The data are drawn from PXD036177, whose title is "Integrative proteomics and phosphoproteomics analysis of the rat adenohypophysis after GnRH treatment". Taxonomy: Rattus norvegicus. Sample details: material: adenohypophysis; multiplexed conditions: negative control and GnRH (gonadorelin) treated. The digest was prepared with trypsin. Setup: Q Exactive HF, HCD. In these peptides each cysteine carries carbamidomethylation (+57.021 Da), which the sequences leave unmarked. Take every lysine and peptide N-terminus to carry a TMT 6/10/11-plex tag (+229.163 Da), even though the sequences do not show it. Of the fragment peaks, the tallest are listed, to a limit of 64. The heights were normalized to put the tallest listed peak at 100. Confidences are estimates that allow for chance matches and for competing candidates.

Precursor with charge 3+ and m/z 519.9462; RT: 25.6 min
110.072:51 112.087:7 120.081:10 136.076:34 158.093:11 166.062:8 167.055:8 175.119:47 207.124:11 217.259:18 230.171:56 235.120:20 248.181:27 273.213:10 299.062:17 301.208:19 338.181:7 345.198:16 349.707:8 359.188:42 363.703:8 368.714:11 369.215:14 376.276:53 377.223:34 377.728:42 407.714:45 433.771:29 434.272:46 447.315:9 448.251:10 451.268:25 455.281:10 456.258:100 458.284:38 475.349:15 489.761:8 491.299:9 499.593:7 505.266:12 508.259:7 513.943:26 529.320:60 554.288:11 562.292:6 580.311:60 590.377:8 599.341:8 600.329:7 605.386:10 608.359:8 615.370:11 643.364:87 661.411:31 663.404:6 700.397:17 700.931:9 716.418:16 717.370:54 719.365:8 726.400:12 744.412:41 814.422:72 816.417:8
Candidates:
#1 DIANTPHELYR, firm
PTMs: only the fixed ones | Elemental formula: C66[13C]4H109N18[15N]O21 | Calculated mass: 1556.8150 Da | Error: +1.1 ppm | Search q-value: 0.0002 | Observed mass: 1556.817 Da | Order not shown by the fragments: none
Labelled peaks: 643.364 = b(4); 814.422 = y(6); 580.311 = y(4); 529.320 = b(3); 230.171 = cleaved tag; 717.370 = y(5); 110.072 = imm. H; 175.119 = y(1); 407.714 = y(6)^2; 359.188 = y(5)^2; 744.412 = b(5); 458.284 = b(2); 136.076 = imm. Y; 513.943 = precursor-H2O^3; 451.268 = y(3); 235.120 = PH internal; 345.198 = b(1); 716.418 = a(5); 726.400 = b(5)-H2O; 158.093 = y(1)-NH3; 615.370 = a(4); 554.288 = b(8)^2; 207.124 = PH-CO internal; 489.761 = b(7)^2; 112.087 = imm. R-NH3; 338.181 = y(2)